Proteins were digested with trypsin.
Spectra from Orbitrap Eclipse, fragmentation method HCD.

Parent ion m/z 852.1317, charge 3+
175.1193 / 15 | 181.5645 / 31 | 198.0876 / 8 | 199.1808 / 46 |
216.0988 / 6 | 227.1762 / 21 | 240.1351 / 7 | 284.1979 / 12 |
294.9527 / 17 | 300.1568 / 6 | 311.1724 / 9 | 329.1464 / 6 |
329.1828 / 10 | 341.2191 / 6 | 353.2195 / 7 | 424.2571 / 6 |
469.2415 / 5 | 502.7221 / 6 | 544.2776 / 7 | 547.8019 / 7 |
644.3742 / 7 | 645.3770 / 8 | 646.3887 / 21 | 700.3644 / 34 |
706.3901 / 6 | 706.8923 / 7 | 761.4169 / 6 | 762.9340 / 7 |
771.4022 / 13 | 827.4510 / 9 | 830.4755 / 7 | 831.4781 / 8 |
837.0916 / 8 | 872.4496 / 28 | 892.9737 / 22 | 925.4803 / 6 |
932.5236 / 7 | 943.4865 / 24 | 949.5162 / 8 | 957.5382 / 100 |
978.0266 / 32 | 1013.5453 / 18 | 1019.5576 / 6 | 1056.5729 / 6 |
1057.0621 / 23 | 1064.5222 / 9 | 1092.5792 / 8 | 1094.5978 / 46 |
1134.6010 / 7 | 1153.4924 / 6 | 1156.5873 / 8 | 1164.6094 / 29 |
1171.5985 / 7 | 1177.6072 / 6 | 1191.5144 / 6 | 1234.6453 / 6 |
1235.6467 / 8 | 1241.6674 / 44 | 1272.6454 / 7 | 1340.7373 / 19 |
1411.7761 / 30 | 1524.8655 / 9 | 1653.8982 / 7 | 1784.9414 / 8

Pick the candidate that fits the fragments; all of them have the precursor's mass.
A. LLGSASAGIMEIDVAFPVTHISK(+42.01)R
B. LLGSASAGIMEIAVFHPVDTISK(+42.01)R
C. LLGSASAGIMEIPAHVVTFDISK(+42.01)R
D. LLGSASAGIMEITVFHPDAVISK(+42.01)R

Option B: LLGSASAGIMEIAVFHPVDTISK(+42.01)R. A count of matched b and y ions gives 17 for A, 24 for B, 17 for C and 18 for D.

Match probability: 0.99
Peaks accounted for: 175.1193 (y1 +R); 646.3887 (y5); 761.4169 (y6 +D); 957.5382 (y8 +PV); 1094.5978 (y9 +H); 547.8019 (y9 2+); 1241.6674 (y10 +F); 1340.7373 (y11 +V); 1411.7761 (y12 +A); 706.3901 (y12 2+); 1524.8655 (y13 +I); 762.9340 (y13 2+); 1653.8982 (y14 +E); 827.4510 (y14 2+); 1784.9414 (y15 +M); 892.9737 (y15 2+); 949.5162 (y16 2+ +I); 978.0266 (y17 2+ +G); 1013.5453 (y18 2+ +A); 1057.0621 (y19 2+ +S); 1092.5792 (y20 2+ +A); 1164.6094 (y22 2+ +GS); 227.1762 (b2 +LL); 284.1979 (b3 +G); 353.2195 (b4-H2O); 424.2571 (b5-H2O); 199.1808 (a2); 198.0876 (internal GSA-H2O); 216.0988 (internal GSA); 329.1828 (internal LGSA); 706.8923 (y12 2+ isotope)